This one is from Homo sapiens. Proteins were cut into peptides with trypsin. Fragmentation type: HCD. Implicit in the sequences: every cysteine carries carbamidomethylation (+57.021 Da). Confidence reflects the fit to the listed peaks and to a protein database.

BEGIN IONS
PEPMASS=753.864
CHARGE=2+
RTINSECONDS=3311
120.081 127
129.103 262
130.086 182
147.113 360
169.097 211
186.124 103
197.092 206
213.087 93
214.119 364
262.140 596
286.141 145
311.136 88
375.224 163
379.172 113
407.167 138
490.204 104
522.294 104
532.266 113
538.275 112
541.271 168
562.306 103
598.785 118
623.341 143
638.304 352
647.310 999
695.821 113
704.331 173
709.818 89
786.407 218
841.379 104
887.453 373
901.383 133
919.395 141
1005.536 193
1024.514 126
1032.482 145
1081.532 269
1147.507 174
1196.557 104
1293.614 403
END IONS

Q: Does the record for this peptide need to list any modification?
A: Yes, the peptide is modified: deamidation on N4.

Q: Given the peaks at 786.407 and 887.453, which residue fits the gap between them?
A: Spacing 101.046 -> threonine (T), residue mass 101.048.

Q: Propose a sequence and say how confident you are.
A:
* VNPN(+0.98)GHTYTFIDK, probability 0.99

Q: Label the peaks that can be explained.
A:
- 120.081: imm F
- 129.103: y1-H2O
- 130.086: y1-NH3
- 147.113: y1
- 186.124: a2
- 197.092: b2-NH3
- 213.087: PN(+0.98) internal
- 214.119: b2
- 262.140: y2
- 375.224: y3
- 407.167: PN(+0.98)GH internal
- 522.294: y4
- 532.266: y9-H2O++
- 541.271: y9++
- 598.785: y10++
- 623.341: y5
- 638.304: y11-H2O++
- 647.310: y11++
- 695.821: y12-NH3++
- 704.331: y12++
- 786.407: y6
- 887.453: y7
- 1024.514: y8
- 1081.532: y9
- 1196.557: y10
- 1293.614: y11

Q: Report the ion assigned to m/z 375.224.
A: m/z 375.224 = y3; the last 3 residues (IDK), charge 1+.

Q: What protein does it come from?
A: Melanoma-associated antigen B2 (MAGEB2, O15479), residues 171 to 183.

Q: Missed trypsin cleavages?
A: None were missed.